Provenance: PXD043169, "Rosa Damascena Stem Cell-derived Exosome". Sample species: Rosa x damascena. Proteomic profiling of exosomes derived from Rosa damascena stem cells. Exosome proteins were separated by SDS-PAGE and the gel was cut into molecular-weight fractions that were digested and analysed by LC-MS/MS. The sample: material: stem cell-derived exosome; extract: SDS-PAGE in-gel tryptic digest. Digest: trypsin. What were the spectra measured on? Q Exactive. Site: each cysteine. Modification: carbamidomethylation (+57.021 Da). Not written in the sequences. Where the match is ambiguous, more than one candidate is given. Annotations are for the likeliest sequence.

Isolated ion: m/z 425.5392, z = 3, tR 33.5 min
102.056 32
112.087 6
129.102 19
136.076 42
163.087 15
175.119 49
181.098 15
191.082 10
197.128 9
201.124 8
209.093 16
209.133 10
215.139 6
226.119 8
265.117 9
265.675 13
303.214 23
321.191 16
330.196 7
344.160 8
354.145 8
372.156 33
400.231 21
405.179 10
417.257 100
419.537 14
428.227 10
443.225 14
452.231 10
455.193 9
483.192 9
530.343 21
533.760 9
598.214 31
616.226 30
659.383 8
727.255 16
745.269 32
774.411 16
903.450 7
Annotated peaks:
m/z 175.119: y1 +R
m/z 303.214: y2 +K
m/z 530.343: y5 +GGL
m/z 265.675: y5++
m/z 659.383: y6 +E
m/z 330.196: y6++
m/z 774.411: y7 +D
m/z 903.450: y8 +E
m/z 452.231: y8++
m/z 372.156: b5
m/z 616.226: b7 +ED
m/z 745.269: b8 +E
m/z 321.191: y6-H2O++
m/z 443.225: y8-H2O++
m/z 354.145: b5-H2O
m/z 483.192: b6-H2O
m/z 598.214: b7-H2O
m/z 727.255: b8-H2O
m/z 344.160: a5
m/z 419.537: prec-H2O+++
m/z 102.056: imm E
m/z 112.087: imm R-NH3
Leading candidate: GADGAEDEGGLKR
Probability: 99%
Formula: C50H83N17O22
Theoretical neutral mass: 1273.5899 Da
Share of listed intensity explained: 55%
Backbone bonds with an ion: 6 of 12
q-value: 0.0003
Source protein: Putative SMAD/FHA domain-containing protein (RchiOBHm_Chr6g0245631, A0A2P6PJC1)
Residues: 99-111
Observed mass: 1273.596 Da